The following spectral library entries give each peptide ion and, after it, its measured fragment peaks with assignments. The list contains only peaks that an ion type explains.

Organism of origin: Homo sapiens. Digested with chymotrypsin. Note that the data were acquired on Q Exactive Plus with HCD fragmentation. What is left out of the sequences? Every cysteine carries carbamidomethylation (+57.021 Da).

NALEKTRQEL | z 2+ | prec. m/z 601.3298
101.071 <6> Imm-Q,
102.055 <7> Imm-E,
132.102 <7> y1,
157.133 <6> internal AL-CO,
158.092 <66> a2,
169.061 <7> b2-NH3,
185.128 <5> internal AL,
186.087 <94> b2,
243.133 <18> y2-H2O,
271.176 <7> a3,
281.160 <6> b3-H2O,
282.143 <11> b3-NH3,
299.171 <49> b3,
387.727 <14> y6++,
428.213 <8> b4,
443.243 <10> y7-H2O++,
452.245 <15> y7++,
471.264 <6> b8++,
508.789 <51> y8++,
527.273 <6> b9-NH3++,
535.784 <19> b9++,
544.308 <29> y9++,
592.325 <12> parent-H2O++,
592.818 <45> parent-NH3++,
646.351 <49> y5,
774.446 <57> y6,
813.453 <5> b7,
885.480 <13> y7-H2O,
903.487 <100> y7,
1016.571 <52> y8
Reliability: very strong, 99%

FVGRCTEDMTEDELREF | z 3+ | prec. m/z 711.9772
102.055 <9> Imm-E,
104.053 <23> Imm-M,
120.081 <100> Imm-F,
166.086 <11> y1,
203.102 <11> internal TE-CO,
219.149 <65> a2,
231.095 <10> internal TE,
245.077 <5> internal ED,
247.144 <17> b2,
277.118 <9> y2-H2O,
346.124 <5> internal TED,
451.229 <18> y3,
483.210 <23> b8++,
510.732 <14> y8-H2O++,
564.313 <35> y4,
576.254 <5> y9-H2O++,
590.246 <4> b10-H2O++,
599.256 <5> b10++,
675.350 <6> y5-H2O,
693.354 <34> y5,
791.351 <4> y6-NH3,
808.382 <66> y6,
850.393 <14> b7,
919.411 <13> y7-H2O,
935.386 <9> y15-H2O++,
937.424 <58> y7,
944.393 <34> y15++,
947.407 <4> b8-H2O,
965.411 <62> b8,
984.921 <6> b16++,
993.919 <5> y16++,
1020.457 <5> y8-H2O,
1038.473 <46> y8,
1096.450 <22> b9,
1169.514 <11> y9
Reliability: very strong, 99%

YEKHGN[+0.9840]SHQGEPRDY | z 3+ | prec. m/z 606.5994
101.071 <5> Imm-Q,
110.072 <39> Imm-H,
136.076 <64> Imm-Y,
195.088 <8> internal HG,
225.098 <23> internal SH,
265.119 <46> a2,
266.161 <5> internal KH,
275.634 <7> y4++,
293.113 <20> b2,
310.115 <11> internal HGN[+0.9840],
353.155 <5> internal SHQ,
421.206 <6> b3,
423.692 <18> y7-H2O++,
466.532 <13> y12+++,
468.702 <5> b8-H2O++,
477.708 <39> b8++,
501.225 <6> y8++,
509.232 <21> y13+++,
536.227 <7> y9-NH3++,
540.256 <15> b4-H2O,
541.737 <25> b9++,
544.743 <34> y9++,
550.263 <82> y4,
552.247 <23> y14+++,
600.600 <13> parent-H2O+++,
600.922 <32> parent-NH3+++,
621.765 <6> y11-H2O++,
622.258 <11> y11-NH3++,
630.769 <39> y11++,
634.772 <18> b11++,
662.286 <6> y5-NH3,
679.314 <6> y5,
690.289 <8> y12-H2O++,
690.789 <12> y12-NH3++,
699.296 <100> y12++,
730.318 <30> b6,
736.327 <76> y6,
754.830 <6> y13-NH3++,
763.344 <32> y13++,
827.863 <9> y14++,
847.356 <14> y7-NH3,
864.386 <51> y7,
954.397 <15> b8,
1260.513 <12> y11
Reliability: very strong, 98%